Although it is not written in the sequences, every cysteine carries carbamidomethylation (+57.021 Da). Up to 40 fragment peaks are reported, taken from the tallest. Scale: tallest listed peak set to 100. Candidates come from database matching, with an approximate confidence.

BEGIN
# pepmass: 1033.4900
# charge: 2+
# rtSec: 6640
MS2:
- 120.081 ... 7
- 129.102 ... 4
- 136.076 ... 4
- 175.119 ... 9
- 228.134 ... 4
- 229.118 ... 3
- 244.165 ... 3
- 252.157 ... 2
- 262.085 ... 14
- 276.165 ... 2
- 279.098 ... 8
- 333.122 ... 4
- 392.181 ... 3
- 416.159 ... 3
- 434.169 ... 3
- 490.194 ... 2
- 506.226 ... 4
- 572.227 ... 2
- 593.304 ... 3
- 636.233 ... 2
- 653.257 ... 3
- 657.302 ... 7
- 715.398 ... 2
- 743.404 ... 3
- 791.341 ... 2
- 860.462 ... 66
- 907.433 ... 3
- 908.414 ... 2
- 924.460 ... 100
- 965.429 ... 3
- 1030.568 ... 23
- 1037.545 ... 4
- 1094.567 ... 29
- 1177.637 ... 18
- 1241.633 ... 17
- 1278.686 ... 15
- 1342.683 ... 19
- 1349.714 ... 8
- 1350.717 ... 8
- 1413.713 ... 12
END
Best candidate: YDLNM(ox)ATFGIPGLSFM(ox)TR
Confidence: 0.99
Competing matches: -
Explained intensity: 95% | Bonds covered: 12 of 17 | Precursor neutral mass: 2064.965 Da
Fragment assignments:
m/z 924.46: y8
m/z 860.46: y8-CH4SO
m/z 1094.57: y10
m/z 1030.57: y10-CH4SO
m/z 1342.68: y12
m/z 1177.64: y11-CH4SO
m/z 1241.63: y11
m/z 1278.69: y12-CH4SO
m/z 262.09: internal NM(ox)
m/z 1413.71: y13
m/z 175.12: y1
m/z 1350.72: y13-CH4SO M+1
m/z 279.10: b2
m/z 1349.71: y13-CH4SO
m/z 120.08: Imm-F
m/z 657.30: y5
m/z 228.13: internal LN
m/z 506.23: b4
m/z 333.12: internal NM(ox)A
m/z 136.08: Imm-Y
m/z 1037.55: y9
m/z 653.26: b5
m/z 593.30: y5-CH4SO
m/z 434.17: internal NM(ox)AT
m/z 907.43: y8-NH3
m/z 965.43: b9-CH4SO
m/z 392.18: b3
m/z 229.12: internal DL
m/z 490.19: internal DLNM(ox)
m/z 908.41: b8-CH4SO
m/z 636.23: b5-NH3
m/z 276.17: y2

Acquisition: The digesting enzyme was trypsin. Mass spectrometer: Q Exactive HF.